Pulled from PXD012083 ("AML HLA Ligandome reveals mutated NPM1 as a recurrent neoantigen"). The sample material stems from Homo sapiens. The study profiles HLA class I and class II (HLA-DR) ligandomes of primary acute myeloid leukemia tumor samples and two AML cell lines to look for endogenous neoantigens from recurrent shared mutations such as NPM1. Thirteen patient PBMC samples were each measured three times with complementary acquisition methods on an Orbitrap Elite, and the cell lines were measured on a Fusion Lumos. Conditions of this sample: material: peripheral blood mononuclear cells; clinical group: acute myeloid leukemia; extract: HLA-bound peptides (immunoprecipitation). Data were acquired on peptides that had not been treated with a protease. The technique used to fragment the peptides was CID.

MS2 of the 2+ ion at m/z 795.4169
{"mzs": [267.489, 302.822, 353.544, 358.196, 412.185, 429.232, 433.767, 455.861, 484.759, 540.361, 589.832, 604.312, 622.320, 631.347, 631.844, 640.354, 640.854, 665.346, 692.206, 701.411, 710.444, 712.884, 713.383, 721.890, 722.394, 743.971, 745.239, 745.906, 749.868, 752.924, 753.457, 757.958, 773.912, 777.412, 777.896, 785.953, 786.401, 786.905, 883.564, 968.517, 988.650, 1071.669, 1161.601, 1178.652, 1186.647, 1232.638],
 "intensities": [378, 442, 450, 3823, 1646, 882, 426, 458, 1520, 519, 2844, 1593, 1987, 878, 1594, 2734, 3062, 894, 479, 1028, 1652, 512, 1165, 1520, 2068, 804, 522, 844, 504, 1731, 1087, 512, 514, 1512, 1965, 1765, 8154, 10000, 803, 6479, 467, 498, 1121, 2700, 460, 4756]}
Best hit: YFTPIPARSQAPLE
Posterior probability: 99%
Molecular formula: C74H112N18O21
Calculated mass: 1588.8249 Da
Protein: Nuclear mitotic apparatus protein 1 (NUMA1, Q14980)
Position in protein: 1774-1787
Species: Homo sapiens
Ion assignments: 358.196 is y3 +PLE, 429.232 is y4 +A, 968.517 is y9, 484.759 is y9++, 1178.652 is y11 +PI, 589.832 is y11++, 640.354 is y12++ +T, 412.185 is b3 +YFT, 622.320 is b5 +PI, 1161.601 is b10, 1232.638 is b11 +A, 665.346 is b12++ +P, 721.890 is b13++ +L, 631.347 is y12-H2O++, 631.844 is y12-NH3++, 604.312 is b5-H2O, 712.884 is b13-H2O++, 713.383 is b13-NH3++, 786.905 is prec-NH3++, 640.854 is y12++ iso1, 722.394 is b13++ iso1